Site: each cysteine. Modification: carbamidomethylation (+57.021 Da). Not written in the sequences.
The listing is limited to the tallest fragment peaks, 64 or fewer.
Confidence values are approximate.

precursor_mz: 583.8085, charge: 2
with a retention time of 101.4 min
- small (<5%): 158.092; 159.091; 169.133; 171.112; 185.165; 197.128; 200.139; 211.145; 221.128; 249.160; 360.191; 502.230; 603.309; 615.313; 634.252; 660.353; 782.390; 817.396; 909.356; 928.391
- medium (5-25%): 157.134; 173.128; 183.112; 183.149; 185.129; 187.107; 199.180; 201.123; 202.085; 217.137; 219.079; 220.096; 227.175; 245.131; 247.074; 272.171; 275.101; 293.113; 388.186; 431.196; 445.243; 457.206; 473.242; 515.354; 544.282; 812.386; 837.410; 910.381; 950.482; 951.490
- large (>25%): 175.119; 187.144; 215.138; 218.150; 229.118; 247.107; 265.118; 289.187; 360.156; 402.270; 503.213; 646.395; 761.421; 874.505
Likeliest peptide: EYLDMIIAAK, 99%
PTMs: none | Precursor error: -2.4 ppm | Explained intensity: 60% | Bonds covered: 7 of 9 | From protein: Gamma-glutamyl phosphate reductase (proA, Q5LRY6) | Residues: 312-321
Peak assignments:
265.12  a2
761.42  y7
289.19  y3
402.27  y4
360.16  int LDM
646.40  y6
874.51  y8
503.21  b4-H2O
218.15  y2
229.12  int LD
515.35  y5
293.11  b2
201.12  y2-NH3
473.24  int LDMI
247.07  int DM
157.13  int IA-CO
199.18  int II-CO
185.13  int IA
388.19  b3-H2O
217.14  int MI-CO
245.13  int MI
227.18  int II
275.10  b2-H2O
219.08  int DM-CO
200.14  y2-H2O
634.25  b5-H2O

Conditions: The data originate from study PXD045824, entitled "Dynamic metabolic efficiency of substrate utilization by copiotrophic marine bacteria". The study's record names Alteromonas macleodii and Ruegeria pomeroyi DSS-3. The sample: strain: DSS-3; material: cells; medium: acetate. Protein digestion was performed with trypsin. Run on Orbitrap Fusion.